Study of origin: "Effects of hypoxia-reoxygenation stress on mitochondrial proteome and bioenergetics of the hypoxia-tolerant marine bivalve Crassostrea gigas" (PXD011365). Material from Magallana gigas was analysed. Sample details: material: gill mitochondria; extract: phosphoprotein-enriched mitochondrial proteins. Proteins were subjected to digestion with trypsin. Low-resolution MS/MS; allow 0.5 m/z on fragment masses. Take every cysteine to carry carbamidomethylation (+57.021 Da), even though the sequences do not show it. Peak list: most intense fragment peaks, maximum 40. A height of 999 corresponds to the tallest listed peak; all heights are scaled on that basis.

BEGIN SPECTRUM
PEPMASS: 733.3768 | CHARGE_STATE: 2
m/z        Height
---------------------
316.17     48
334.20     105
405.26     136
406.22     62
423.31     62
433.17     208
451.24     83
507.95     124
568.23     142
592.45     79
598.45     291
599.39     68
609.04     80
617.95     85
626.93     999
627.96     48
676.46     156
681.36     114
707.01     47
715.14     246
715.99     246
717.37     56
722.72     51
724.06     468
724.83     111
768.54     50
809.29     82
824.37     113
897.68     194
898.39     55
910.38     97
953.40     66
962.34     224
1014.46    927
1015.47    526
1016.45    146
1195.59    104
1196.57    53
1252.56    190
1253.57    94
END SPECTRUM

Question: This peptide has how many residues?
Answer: The peptide is 13 residues long.

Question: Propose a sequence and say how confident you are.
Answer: NVGPSTTQLYMVR
Certainty: firm, 99%

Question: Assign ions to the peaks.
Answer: 405.26: y3 | 568.23: y4 | 681.36: y5 | 809.29: y6 | 910.38: y7 | 1195.59: y10 | 598.45: y10++ | 1252.56: y11 | 626.93: y11++ | 676.46: y12++ | 898.39: b9 | 617.95: y11-H2O++ | 724.06: precursor-H2O++ | 1196.57: y10 13C | 1253.57: y11 13C

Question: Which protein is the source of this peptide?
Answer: Cytoplasmic FMR1-interacting protein (A0A8W8L903), residues 552 to 564; number of other genes with the same peptide: 3.

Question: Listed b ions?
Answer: b9.

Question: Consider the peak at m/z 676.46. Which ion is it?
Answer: The identity of the m/z 676.46 peak is y12++: the last 12 residues (VGPSTTQLYMVR), charge 2+.